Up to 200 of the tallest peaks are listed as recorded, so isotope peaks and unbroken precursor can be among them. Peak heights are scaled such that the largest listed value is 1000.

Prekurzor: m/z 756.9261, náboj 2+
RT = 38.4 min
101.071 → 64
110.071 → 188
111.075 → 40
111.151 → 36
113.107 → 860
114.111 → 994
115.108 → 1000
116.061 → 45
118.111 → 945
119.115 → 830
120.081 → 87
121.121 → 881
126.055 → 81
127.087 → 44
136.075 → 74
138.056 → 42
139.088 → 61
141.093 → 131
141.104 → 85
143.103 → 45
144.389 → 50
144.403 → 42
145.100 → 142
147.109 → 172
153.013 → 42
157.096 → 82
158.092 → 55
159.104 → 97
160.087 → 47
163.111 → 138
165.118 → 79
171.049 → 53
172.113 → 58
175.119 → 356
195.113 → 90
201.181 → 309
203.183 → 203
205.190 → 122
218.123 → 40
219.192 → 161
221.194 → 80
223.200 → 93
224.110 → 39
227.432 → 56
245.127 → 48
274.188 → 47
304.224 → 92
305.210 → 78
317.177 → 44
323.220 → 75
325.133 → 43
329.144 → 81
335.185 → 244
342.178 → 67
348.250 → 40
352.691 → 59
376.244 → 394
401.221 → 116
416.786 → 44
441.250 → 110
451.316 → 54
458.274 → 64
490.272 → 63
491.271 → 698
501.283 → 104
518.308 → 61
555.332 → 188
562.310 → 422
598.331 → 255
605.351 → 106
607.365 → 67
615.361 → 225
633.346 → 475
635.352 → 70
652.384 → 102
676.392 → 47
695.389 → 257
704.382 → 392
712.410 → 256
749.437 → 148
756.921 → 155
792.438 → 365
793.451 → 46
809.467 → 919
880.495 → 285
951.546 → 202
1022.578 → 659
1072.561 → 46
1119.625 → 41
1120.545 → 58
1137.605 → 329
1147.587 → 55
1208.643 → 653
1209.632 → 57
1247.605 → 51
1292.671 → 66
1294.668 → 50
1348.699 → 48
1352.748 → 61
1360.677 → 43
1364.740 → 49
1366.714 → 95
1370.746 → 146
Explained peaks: {"113.107": "tag reporter", "114.111": "tag reporter", "115.108": "tag reporter", "118.111": "tag reporter", "119.115": "tag reporter", "121.121": "tag reporter", "158.092": "y1-NH3", "175.119": "y1", "195.113": "PP internal", "245.127": "PF internal", "274.188": "y2", "305.210": "intact tag", "329.144": "DAAA internal", "342.178": "PPF internal", "348.250": "a1", "376.244": "b1", "441.250": "PPFV internal", "491.271": "b2", "501.283": "y4-NH3", "518.308": "y4", "562.310": "b3", "598.331": "y5-NH3", "605.351": "a4", "615.361": "y5", "633.346": "b4", "635.352": "PPPPFV internal", "676.392": "a5", "695.389": "y6-NH3", "704.382": "b5", "712.410": "y6", "792.438": "y7-NH3", "809.467": "y7", "880.495": "y8", "951.546": "y9", "1022.578": "y10", "1137.605": "y11"}
Call: [iTRAQ8plex]-ADAAAPPPPFVR
How sure: 99%
Modifications: an iTRAQ 8-plex tag on the N-terminus | Precursor error: -1.8 ppm | Intensity explained: 68% | Cleavages seen: 10 of 11 | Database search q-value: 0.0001 | Taxon: Capra hircus | Order taken from the database: P9-F10

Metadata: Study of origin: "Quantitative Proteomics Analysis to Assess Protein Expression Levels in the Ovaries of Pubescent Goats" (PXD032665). Sampled organism(s): Capra hircus. Conditions of this sample: strain: Anhui white goat; material: ovary; itraq mix: prepubertal and pubertal ovaries. Digestion protease: trypsin. Measured on Q Exactive HF.